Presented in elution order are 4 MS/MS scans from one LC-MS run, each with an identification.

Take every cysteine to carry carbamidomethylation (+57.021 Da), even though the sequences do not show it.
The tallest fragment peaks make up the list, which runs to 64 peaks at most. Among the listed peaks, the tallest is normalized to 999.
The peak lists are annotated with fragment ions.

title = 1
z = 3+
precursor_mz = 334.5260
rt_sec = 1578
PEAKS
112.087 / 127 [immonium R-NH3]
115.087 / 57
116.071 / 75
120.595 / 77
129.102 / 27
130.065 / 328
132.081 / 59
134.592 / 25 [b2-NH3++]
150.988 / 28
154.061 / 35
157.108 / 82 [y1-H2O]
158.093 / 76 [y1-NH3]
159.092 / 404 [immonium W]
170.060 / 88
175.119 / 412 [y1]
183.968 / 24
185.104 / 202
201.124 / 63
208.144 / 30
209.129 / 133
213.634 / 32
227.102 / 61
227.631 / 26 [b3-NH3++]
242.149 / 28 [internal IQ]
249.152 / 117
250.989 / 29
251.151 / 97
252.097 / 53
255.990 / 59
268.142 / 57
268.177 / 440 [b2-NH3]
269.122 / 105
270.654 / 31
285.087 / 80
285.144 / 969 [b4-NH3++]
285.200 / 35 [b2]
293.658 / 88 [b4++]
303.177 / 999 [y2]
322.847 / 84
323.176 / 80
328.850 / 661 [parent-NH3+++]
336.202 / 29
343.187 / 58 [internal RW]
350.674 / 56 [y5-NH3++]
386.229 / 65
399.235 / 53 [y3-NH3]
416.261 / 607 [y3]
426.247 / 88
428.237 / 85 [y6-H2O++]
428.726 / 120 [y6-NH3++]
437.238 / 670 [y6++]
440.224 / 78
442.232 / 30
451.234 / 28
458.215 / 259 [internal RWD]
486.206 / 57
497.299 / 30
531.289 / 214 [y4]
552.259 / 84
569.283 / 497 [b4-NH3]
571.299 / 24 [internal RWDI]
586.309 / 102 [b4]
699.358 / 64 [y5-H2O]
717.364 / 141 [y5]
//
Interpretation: KRWDIQR
Posterior probability: 0.99

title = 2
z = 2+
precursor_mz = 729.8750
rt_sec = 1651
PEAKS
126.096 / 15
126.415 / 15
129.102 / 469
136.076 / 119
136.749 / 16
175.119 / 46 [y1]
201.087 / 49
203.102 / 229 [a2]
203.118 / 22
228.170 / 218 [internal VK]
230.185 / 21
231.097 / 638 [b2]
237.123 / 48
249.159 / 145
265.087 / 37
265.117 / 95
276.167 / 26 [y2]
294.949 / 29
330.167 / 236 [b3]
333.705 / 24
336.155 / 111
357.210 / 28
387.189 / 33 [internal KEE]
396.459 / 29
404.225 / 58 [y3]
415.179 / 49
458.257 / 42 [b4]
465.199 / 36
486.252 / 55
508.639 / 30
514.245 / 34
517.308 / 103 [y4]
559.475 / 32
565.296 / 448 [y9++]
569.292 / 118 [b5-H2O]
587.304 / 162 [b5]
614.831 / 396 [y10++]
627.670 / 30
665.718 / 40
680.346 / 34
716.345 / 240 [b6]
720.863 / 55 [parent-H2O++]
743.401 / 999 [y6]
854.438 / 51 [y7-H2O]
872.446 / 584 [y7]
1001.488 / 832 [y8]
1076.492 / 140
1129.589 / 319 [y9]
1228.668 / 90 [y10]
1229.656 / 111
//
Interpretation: TEVKEEPELQTR
Posterior probability: 0.99

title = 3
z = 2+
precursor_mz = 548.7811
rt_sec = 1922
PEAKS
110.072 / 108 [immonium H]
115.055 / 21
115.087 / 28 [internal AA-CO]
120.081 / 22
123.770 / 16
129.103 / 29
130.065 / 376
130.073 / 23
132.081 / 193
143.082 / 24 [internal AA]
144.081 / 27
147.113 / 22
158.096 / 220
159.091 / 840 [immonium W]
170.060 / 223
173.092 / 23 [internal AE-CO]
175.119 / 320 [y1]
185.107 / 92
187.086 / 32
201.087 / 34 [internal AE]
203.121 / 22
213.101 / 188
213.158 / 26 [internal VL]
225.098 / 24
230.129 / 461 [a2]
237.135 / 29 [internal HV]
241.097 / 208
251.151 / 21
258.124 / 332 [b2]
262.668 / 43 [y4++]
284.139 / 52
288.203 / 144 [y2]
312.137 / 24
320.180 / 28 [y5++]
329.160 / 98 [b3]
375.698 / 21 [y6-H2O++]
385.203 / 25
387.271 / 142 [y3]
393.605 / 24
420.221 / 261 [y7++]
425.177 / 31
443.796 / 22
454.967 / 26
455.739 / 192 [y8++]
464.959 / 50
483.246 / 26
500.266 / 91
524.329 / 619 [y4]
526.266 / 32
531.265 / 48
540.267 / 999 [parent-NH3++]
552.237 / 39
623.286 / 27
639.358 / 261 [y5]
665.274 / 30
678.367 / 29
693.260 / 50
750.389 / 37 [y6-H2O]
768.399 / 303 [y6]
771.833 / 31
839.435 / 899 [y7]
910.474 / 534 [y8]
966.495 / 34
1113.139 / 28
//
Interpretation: WAAEDHVLR
Posterior probability: 0.99

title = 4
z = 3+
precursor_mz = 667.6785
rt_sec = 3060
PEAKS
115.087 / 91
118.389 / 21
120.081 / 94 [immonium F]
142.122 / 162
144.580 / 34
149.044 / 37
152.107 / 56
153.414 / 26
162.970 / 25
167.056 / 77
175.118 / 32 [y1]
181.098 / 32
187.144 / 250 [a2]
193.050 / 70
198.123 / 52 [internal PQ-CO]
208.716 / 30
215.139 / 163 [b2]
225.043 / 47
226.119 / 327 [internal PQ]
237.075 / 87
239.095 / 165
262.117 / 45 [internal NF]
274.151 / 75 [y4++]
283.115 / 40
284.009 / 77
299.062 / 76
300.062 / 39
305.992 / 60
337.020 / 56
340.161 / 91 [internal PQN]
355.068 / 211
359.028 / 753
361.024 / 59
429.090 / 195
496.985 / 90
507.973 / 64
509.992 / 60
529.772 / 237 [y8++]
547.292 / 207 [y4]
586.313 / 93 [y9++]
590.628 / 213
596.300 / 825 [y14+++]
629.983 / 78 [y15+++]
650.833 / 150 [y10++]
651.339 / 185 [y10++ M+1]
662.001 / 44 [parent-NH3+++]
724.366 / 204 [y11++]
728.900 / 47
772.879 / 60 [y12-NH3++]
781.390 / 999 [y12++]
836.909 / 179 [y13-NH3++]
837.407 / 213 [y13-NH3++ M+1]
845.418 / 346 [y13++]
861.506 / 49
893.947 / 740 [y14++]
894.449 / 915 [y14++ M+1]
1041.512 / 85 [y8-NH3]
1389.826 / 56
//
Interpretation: LTPQNFELPWLDERSR
Posterior probability: 0.99

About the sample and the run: The sample was sourced from Homo sapiens. The protein sample was treated with trypsin for digestion. MS/MS fragmentation: HCD.